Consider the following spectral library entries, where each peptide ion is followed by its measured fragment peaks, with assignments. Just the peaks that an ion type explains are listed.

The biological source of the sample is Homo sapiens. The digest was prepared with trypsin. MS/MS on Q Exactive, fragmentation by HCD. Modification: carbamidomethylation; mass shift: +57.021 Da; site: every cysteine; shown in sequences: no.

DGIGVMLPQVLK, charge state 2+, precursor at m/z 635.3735
101.0719 202 immonium Q
104.0539 209 immonium M
129.1038 373 y1-H2O
130.0878 130 y1-NH3
147.1160 277 y1
173.0594 128 b2
228.1381 128 int GIG
258.1496 223 a3
260.2000 127 y2
286.1435 351 b3
343.1615 350 b4
438.2785 122 int LPQV
442.2342 111 b5
584.3839 999 y5
697.4728 261 y6
828.5149 742 y7
984.6030 875 y9
P(correct): 99%

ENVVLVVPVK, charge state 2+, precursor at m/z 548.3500
84.0453 317 immonium E-H2O
84.0820 87 immonium K-NH3
86.0974 999 immonium L/I
87.0558 43 immonium N
102.0561 465 a1
103.0577 43 a1 isotope
129.1036 173 y1-H2O
130.0865 70 y1-NH3
147.1146 148 y1
226.0827 72 b2-H2O
244.0933 151 b2
325.1496 80 b3-H2O
343.1610 57 b3
343.2359 293 y3
424.2173 35 b4-H2O
442.3029 54 y4
541.3697 58 y5
654.4632 145 y6
753.5292 109 y7
P(correct): 99%